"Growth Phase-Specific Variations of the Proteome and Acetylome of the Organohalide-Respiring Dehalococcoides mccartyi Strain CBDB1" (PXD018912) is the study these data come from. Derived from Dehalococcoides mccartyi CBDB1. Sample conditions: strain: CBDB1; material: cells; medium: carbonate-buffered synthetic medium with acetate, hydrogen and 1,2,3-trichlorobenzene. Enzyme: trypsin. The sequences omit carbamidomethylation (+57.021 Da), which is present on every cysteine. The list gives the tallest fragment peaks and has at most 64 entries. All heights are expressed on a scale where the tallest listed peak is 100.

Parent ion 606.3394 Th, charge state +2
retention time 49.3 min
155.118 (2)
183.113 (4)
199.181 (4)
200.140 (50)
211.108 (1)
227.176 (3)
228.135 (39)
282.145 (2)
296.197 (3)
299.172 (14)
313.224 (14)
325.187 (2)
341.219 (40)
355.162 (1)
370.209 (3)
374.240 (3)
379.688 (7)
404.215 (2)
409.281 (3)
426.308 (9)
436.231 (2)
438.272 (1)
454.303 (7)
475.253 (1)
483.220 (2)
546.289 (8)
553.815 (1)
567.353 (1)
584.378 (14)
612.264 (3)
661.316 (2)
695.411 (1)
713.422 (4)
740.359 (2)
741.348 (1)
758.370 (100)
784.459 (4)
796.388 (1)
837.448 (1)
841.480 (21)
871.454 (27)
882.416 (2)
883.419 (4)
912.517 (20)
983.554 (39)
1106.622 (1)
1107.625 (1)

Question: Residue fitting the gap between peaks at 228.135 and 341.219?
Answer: The peaks are 113.084 apart, matching leucine or isoleucine (L/I) with residue mass 113.084.

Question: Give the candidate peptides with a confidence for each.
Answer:
1. GGIIIPDAAQEK | 0.90

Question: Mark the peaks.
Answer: {"internal-II-CO": 199.18, "a3": 200.14, "internal-II": 227.18, "b3": 228.14, "a4": 313.22, "b4": 341.22, "internal-PDAA": 355.16, "y7^2": 379.69, "y3": 404.22, "a5": 426.31, "y8^2": 436.23, "b5": 454.30, "y4": 475.25, "internal-PDAAQ": 483.22, "y5": 546.29, "internal-PDAAQE": 612.26, "y6": 661.32, "y7-H2O": 740.36, "y7-NH3": 741.35, "y7": 758.37, "y8": 871.45}
Likely also present: NIAAGAEPINLK, charge 2, m/z 605.84; its peaks: b3 299.17, b4 370.21, y3 374.24, y5 584.38, y6 713.42, y7 784.46, b9 837.45, y8 841.48, y9 912.52, y10 983.55